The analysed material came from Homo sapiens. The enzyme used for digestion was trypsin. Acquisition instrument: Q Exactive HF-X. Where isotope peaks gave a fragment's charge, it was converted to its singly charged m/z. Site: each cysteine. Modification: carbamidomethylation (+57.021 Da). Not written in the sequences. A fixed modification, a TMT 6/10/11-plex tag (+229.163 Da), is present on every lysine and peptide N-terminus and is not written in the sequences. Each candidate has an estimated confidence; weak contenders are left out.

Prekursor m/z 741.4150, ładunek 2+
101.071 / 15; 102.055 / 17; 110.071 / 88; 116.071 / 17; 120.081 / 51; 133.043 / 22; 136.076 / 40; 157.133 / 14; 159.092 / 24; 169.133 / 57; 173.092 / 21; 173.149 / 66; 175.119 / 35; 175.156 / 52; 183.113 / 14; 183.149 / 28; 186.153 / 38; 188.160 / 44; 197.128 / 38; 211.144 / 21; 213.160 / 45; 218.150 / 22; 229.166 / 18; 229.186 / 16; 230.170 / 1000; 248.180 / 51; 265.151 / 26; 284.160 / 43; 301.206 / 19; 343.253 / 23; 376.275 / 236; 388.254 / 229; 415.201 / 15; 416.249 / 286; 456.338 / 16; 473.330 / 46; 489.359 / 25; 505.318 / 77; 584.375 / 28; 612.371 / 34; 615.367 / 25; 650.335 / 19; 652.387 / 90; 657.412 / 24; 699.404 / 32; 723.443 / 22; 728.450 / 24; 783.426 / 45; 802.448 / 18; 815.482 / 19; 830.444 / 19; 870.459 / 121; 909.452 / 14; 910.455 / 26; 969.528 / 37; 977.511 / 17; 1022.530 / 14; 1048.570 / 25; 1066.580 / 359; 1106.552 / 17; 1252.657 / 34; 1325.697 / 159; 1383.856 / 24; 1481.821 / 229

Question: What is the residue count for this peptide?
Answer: Peptide length = 8 residues.

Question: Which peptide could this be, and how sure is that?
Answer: WPVSMFEK 0.99

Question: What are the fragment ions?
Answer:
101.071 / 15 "?"; 102.055 / 17 "immonium E"; 110.071 / 88 "?"; 116.071 / 17 "?"; 120.081 / 51 "immonium F"; 133.043 / 22 "?"; 136.076 / 40 "?"; 157.133 / 14 "?"; 159.092 / 24 "immonium W"; 169.133 / 57 "?"; 173.092 / 21 "?"; 173.149 / 66 "?"; 175.119 / 35 "?"; 175.156 / 52 "?"; 183.113 / 14 "?"; 183.149 / 28 "?"; 186.153 / 38 "?"; 188.160 / 44 "?"; 197.128 / 38 "?"; 211.144 / 21 "?"; 213.160 / 45 "?"; 218.150 / 22 "?"; 229.166 / 18 "?"; 229.186 / 16 "?"; 230.170 / 1000 "intact tag"; 248.180 / 51 "?"; 265.151 / 26 "?"; 284.160 / 43 "int. PVS"; 301.206 / 19 "?"; 343.253 / 23 "?"; 376.275 / 236 "y1"; 388.254 / 229 "a1"; 415.201 / 15 "int. PVSM"; 416.249 / 286 "b1"; 456.338 / 16 "?"; 473.330 / 46 "?"; 489.359 / 25 "?"; 505.318 / 77 "y2"; 584.375 / 28 "a3"; 612.371 / 34 "b3"; 615.367 / 25 "?"; 650.335 / 19 "?"; 652.387 / 90 "y3"; 657.412 / 24 "?"; 699.404 / 32 "b4"; 723.443 / 22 "?"; 728.450 / 24 "?"; 783.426 / 45 "y4"; 802.448 / 18 "a5"; 815.482 / 19 "?"; 830.444 / 19 "b5"; 870.459 / 121 "y5"; 909.452 / 14 "?"; 910.455 / 26 "?"; 969.528 / 37 "y6"; 977.511 / 17 "b6"; 1022.530 / 14 "?"; 1048.570 / 25 "y7-H2O"; 1066.580 / 359 "y7"; 1106.552 / 17 "b7"; 1252.657 / 34 "?"; 1325.697 / 159 "?"; 1383.856 / 24 "?"; 1481.821 / 229 "parent"

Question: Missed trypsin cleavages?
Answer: None.